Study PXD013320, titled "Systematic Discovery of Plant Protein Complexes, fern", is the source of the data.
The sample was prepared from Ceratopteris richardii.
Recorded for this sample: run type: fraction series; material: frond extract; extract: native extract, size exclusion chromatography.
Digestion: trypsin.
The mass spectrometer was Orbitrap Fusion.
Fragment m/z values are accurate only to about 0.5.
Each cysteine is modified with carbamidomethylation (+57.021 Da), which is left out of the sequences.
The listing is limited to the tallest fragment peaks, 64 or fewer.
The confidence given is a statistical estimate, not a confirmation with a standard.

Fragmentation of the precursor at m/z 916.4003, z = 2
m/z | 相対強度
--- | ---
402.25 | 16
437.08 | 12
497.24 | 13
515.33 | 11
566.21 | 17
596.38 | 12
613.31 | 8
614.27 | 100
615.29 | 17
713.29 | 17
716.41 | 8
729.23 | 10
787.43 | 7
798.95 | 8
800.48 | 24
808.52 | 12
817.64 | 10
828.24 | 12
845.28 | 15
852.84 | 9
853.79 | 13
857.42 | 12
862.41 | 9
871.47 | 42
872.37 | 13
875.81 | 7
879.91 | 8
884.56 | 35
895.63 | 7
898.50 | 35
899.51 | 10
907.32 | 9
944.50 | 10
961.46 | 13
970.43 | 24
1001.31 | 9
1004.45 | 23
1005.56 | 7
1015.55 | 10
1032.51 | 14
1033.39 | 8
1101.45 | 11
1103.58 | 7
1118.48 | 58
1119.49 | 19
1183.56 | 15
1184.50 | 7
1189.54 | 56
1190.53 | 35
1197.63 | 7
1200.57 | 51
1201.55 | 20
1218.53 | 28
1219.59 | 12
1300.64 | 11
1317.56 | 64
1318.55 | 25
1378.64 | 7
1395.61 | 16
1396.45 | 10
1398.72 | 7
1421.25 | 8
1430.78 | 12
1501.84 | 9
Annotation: y(4) 566.21; y(5) +Y 729.23; y(6) +Q 857.42; y(7) +M(ox) 1004.45; y(8) +N 1118.48; y(9) +A 1189.54; y(10) +Q 1317.56; y(11) +L 1430.78; y(12) +A 1501.84; y(13) 2+ +N 808.52; b(4) 402.25; b(5) +L 515.33; b(10) 1103.58; b(12) +YE 1395.61; y(8)-NH3 1101.45; b(5)-H2O 497.24; b(12)-NH3 1378.64; precursor-H2O 2+ 907.32; y(7) isotope 1005.56; y(8) isotope 1119.49; y(9) isotope 1190.53; y(10) isotope 1318.55; b(12) isotope 1396.45
Call: SENALQANM(ox)QYEFDR
Confidence: 0.99
Elemental formula: C76H114N22O29S
Calculated mass: 1830.7843 Da
Backbone bonds with an ion: 11 of 14
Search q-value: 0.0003
Order taken from the database: S1-E2, F13-R15